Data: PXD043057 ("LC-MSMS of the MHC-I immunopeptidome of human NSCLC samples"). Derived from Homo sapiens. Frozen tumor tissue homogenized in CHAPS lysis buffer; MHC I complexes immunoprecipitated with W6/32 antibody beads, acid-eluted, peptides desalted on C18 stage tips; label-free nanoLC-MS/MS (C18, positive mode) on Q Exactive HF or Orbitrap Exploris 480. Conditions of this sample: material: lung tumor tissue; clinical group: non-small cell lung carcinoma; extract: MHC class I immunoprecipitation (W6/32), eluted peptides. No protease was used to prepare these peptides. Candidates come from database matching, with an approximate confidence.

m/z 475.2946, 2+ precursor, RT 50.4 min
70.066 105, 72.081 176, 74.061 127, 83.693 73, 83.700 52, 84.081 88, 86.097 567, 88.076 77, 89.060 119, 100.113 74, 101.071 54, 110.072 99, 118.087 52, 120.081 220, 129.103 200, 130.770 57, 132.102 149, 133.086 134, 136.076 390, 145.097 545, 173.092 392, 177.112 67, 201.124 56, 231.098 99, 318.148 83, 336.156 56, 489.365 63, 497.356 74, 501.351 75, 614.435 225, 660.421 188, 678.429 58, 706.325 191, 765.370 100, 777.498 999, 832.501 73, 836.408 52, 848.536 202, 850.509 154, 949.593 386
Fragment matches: 118.087 is y1 +V, 501.351 is y4 +RVK, 614.435 is y5 +I, 777.498 is y6 +Y, 848.536 is y7 +A, 173.092 is b2 +TA, 336.156 is b3 +Y, 832.501 is b7, 318.148 is b3-H2O, 74.061 is a1, 145.097 is a2, 497.356 is int. IRVK, 72.081 is immonium V, 84.081 is immonium K-NH3, 86.097 is immonium L/I, 136.076 is immonium Y
Possible sequences:
* TAYIRVKV (secure)
Modified residues: none; Formula: C44H76N12O11; Monoisotopic mass: 948.5757 Da; Error: -1.1 ppm; Intensity explained: 59%; Bonds covered: 5 of 7; Protein match: Serine/arginine-rich splicing factor 1 (SRSF1, Q07955); Species: Homo sapiens